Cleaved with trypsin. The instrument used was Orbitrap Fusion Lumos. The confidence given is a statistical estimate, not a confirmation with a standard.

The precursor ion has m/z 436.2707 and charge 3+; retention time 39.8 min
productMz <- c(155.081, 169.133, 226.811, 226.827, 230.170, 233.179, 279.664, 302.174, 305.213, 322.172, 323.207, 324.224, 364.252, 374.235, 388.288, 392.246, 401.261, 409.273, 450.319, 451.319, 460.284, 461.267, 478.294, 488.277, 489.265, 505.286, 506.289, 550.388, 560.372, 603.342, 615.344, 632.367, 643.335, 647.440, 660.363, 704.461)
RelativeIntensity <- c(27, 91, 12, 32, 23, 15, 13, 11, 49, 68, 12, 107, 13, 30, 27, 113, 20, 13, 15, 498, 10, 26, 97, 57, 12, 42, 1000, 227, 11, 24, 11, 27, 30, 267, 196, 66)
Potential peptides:
1. [TMTpro]-SNPGPVK[TMTpro] (confidence 99%)
Molecular formula: C46[13C]14H101N11[15N]4O16 | Monoisotopic mass: 1305.7902 Da | Bonds covered: 6 of 6
Peak annotations: 155.081: int(PG), 305.213: intact tag, 324.224: y3(2+), 364.252: a1, 392.246: b1, 401.261: y5(2+), 451.319: y1, 478.294: a2, 488.277: b2-H2O, 489.265: b2-NH3, 506.289: b2, 550.388: y2, 603.342: b3, 632.367: a4, 643.335: b4-NH3, 647.440: y3, 660.363: b4, 704.461: y4